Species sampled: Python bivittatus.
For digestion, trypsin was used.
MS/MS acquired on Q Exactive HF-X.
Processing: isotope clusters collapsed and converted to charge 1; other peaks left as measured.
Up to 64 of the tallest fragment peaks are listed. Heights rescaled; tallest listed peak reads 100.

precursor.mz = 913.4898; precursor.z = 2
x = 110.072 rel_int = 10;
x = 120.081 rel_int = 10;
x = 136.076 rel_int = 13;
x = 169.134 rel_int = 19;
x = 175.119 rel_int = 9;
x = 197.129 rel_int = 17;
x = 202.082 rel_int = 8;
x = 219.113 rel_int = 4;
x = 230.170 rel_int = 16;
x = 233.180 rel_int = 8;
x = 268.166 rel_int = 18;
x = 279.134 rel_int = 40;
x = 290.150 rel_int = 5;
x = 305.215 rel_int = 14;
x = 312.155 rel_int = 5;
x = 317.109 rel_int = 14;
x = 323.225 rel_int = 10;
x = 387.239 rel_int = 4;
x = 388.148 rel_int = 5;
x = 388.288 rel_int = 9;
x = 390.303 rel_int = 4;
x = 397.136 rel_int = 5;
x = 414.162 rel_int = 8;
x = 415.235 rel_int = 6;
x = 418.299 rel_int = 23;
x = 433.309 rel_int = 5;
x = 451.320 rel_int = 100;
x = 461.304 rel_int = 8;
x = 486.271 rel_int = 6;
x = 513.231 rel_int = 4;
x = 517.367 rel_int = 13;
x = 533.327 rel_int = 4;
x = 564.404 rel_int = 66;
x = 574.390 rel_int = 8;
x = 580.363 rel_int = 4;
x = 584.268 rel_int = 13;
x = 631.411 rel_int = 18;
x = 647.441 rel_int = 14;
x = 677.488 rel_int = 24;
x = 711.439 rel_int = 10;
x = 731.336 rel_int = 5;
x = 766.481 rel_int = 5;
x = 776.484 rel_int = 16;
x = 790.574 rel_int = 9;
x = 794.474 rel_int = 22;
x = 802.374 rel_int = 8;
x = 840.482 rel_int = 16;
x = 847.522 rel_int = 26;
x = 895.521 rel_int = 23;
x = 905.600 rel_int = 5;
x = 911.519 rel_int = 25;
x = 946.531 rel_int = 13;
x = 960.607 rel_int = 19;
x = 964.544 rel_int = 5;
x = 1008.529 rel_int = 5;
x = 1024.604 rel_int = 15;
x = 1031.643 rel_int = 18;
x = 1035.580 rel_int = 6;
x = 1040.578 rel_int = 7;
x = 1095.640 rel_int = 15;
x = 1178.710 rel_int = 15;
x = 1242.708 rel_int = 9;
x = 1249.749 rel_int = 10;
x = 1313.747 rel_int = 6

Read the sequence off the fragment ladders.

With a charge of 2+, the precursor at m/z 913.4898 amounts to 1824.965 Da as a neutral molecule.

Starting from water plus a proton (19.018), the y series reads from the C-terminus:
y1 451.320: +432.302 = K(+304.21)
y2 564.404: +113.084 = L/I
y3 711.439: +147.035 = M(+15.99)
y4 840.482: +129.043 = E
y5 911.519: +71.037 = A
y6 1024.604: +113.085 = L/I
y7 1095.640: +71.036 = A
y8 1242.708: +147.068 = F
y9 1313.747: +71.039 = A
MH+ exceeds the last y ion by 512.23, corresponding to residues left unassigned

b series, N-terminal residue first, counted from a proton (1.007):
b2 202.082: +201.075 = perhaps N + S (order unknown)
b3 317.109: +115.027 = D
b4 414.162: +97.053 = P
b5 513.231: +99.069 = V
b6 584.268: +71.037 = A
b7 731.336: +147.068 = F
b8 802.374: +71.038 = A

These singly charged ions give only part of the sequence: <gap 201.075>DPVAFALAEM[+15.9949]LK[+304.2071]. Leu and Ile weigh the same, so both are written L.

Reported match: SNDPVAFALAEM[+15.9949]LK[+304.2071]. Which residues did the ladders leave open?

201.075 Da is SN, whose residues add up to 201.075.
Calculated mass 1824.962 Da; observed 1824.965 Da.

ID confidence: secure, 99%
What each peak is:
120.081	imm F
202.082	b2
268.166	int PVA
290.150	int AFA
305.215	intact tag
312.155	int DPV
317.109	b3
397.136	b4-NH3
414.162	b4
415.235	int PVAF
433.309	y1-H2O
451.320	y1
486.271	int PVAFA
513.231	b5
564.404	y2
584.268	b6
647.441	y3-CH4SO
711.439	y3
731.336	b7
776.484	y4-CH4SO
802.374	b8
840.482	y4
847.522	y5-CH4SO
911.519	y5
960.607	y6-CH4SO
1024.604	y6
1031.643	y7-CH4SO
1095.640	y7
1178.710	y8-CH4SO
1242.708	y8
1249.749	y9-CH4SO
1313.747	y9